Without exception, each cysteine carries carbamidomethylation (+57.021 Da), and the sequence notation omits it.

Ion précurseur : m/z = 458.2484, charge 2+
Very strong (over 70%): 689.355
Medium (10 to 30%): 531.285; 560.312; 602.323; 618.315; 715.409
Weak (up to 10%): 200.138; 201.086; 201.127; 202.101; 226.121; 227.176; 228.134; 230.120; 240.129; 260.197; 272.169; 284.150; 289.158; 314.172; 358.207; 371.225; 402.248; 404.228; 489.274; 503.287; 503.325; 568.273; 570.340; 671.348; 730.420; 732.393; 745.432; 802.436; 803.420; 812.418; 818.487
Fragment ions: 602.32 y5, 715.41 y6, 531.29 y4, 201.09 b2, 402.25 y3, 314.17 b3, 358.21 y6²⁺, 289.16 y2
Best match: AEIAEINR, probability 99%
Modifications: none
Elemental formula: C38H66N12O14
Calculated monoisotopic mass: 914.4821 Da
Intensity explained: 23%
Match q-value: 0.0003
Order taken from the database: A1-E2, N7-R8

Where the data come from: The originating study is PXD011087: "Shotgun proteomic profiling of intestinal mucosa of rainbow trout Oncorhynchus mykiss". The sample comes from Oncorhynchus mykiss. Recorded for this sample: material: posterior intestinal mucosa; treatment: Yersinia ruckeri biotype 2 (A7959-11) bath exposure; time: 3 days post exposure; extract: FASP tryptic digest. The sample was digested using trypsin. Source instrument: TripleTOF 5600.